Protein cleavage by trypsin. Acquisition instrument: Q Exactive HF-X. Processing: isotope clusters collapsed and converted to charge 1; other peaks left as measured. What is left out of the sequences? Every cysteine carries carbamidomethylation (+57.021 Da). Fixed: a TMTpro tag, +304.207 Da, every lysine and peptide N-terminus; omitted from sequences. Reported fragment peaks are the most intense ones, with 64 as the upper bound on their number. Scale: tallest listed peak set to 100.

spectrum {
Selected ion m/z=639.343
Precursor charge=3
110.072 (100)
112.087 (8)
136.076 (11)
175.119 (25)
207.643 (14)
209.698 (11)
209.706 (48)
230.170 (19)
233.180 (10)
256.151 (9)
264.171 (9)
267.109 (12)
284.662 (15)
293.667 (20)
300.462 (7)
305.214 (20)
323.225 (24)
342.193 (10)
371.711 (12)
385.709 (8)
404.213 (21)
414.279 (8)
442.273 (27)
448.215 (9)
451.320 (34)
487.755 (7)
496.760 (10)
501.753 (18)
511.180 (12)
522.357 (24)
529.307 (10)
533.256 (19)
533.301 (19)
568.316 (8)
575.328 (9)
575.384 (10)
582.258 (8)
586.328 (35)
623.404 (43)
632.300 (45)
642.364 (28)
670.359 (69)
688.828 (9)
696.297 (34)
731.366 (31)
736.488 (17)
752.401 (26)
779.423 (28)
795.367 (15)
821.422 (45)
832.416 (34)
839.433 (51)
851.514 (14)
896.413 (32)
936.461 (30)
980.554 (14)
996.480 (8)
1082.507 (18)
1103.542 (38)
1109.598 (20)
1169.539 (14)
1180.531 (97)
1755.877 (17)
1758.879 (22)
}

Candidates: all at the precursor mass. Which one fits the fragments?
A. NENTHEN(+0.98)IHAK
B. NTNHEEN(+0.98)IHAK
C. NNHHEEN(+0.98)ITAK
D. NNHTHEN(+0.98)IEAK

NNHHEEN(+0.98)ITAK, option C. Compare the matched b and y ions: 2 for A, 2 for B, 13 for C and 4 for D.

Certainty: high, 99%
What each peak is:
immonium H: 110.072
intact tag: 305.214
b4^2+: 404.213
y1: 451.320
int(HEEN(+0.98)): 511.180
y2: 522.357
b6^2+: 533.256
b2: 533.301
b7-NH3^2+: 582.258
y3: 623.404
a3: 642.364
b3: 670.359
b9-H2O^2+: 688.828
y4: 736.488
y5: 851.514
b5: 936.461
y6: 980.554
y7: 1109.598
b7: 1180.531